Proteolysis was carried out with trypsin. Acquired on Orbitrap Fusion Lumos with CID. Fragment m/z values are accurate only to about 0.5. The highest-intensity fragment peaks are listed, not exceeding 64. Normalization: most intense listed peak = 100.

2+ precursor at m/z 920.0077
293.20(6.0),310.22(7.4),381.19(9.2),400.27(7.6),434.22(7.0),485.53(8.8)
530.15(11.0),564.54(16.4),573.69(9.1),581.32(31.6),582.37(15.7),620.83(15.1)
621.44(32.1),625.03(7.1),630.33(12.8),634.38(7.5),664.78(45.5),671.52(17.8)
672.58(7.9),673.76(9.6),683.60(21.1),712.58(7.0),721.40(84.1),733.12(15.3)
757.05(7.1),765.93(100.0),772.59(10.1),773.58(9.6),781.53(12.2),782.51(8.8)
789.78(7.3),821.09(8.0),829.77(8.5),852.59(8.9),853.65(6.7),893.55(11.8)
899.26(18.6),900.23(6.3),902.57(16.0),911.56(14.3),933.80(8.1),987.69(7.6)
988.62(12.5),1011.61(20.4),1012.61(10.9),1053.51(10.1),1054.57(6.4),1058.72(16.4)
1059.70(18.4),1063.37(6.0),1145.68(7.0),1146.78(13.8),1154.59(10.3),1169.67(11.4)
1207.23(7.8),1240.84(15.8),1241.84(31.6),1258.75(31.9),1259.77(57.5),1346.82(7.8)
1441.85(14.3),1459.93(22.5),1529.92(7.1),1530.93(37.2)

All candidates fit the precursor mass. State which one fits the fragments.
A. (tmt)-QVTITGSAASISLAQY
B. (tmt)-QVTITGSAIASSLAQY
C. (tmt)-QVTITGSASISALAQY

Answer: A

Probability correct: 0.99
What each peak is: {"y2-17": 293.20, "y2": 310.22, "y3": 381.19, "y5": 581.32, "y5+i": 582.37, "b4": 671.52, "b4+i": 672.58, "b5": 772.59, "y7": 781.53, "b6": 829.77, "y8": 852.59, "b8": 987.69, "b9": 1058.72, "b10": 1145.68, "b11-18": 1240.84, "b11-17": 1241.84, "b11": 1258.75, "b13-17": 1441.85, "b14": 1529.92}